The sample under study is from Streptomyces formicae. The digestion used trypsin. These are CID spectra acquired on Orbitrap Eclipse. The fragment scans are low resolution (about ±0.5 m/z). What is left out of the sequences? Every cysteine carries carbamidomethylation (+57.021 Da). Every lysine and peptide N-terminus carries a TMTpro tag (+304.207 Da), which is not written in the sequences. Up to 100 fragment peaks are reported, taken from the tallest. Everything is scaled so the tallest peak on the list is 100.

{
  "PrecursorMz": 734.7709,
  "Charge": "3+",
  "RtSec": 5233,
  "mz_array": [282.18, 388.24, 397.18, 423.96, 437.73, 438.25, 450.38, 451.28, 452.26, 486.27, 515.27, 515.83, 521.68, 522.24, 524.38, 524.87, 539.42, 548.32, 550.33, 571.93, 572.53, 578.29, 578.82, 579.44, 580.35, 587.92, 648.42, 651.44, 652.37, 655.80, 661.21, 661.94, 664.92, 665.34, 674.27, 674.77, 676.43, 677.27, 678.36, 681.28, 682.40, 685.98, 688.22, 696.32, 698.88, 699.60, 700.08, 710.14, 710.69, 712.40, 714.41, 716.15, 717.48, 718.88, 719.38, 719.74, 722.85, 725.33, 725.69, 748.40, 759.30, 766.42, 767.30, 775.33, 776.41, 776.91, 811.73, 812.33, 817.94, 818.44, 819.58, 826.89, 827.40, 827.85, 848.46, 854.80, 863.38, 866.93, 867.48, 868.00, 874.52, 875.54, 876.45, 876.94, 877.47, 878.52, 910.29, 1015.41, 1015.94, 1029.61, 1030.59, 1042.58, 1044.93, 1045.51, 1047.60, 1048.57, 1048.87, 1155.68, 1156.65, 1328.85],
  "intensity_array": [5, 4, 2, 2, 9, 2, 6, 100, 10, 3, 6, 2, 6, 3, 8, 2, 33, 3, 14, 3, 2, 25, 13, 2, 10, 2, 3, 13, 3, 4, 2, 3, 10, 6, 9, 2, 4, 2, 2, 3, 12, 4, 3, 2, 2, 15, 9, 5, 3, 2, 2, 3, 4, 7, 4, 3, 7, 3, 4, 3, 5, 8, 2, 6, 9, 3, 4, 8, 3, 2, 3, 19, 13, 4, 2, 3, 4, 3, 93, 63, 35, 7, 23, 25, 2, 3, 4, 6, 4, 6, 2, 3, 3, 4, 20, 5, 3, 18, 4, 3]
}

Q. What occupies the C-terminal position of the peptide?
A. The residue is lysine (K).

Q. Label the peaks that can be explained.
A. b(7)^2+ = 437.73 | y(1) = 451.28 | y(1) M+1 = 452.26 | b(8)^2+ = 486.27 | y(7)^2+ = 524.38 | b(3) = 548.32 | y(2) = 550.33 | b(10)^2+ = 578.29 | y(3) = 651.44 | y(3) M+1 = 652.37 | y(10)^2+ = 664.92 | b(5) = 676.43 | b(5) M+1 = 677.27 | y(11)^2+ = 714.41 | b(13)^2+ = 718.88 | y(4)-18 = 748.40 | y(4) = 766.42 | y(4) M+1 = 767.30 | b(6) = 775.33 | b(14)^2+ = 776.41 | b(15)^2+ = 826.89 | b(16)-18^2+ = 867.48 | b(7) = 874.52 | b(7) M+1 = 875.54 | b(16)^2+ = 876.94 | y(7)-18 = 1029.61 | b(9) = 1042.58 | y(7) = 1047.60 | y(7) M+1 = 1048.57 | b(10) = 1155.68 | b(10) M+1 = 1156.65 | y(10) = 1328.85

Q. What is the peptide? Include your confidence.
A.
1) DGAGAVVPALPLADTVK (prob. 99%)

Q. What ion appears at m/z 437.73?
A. mz=437.73; ion=b(7)^2+; description=the first 7 residues (DGAGAVV), charge 2+

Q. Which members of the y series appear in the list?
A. y1, y2, y3, y4, y7, y10 and y11.

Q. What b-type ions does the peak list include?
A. b3, b5, b6, b7, b8, b9, b10, b13, b14, b15 and b16.

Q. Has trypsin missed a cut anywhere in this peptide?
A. Count: 0.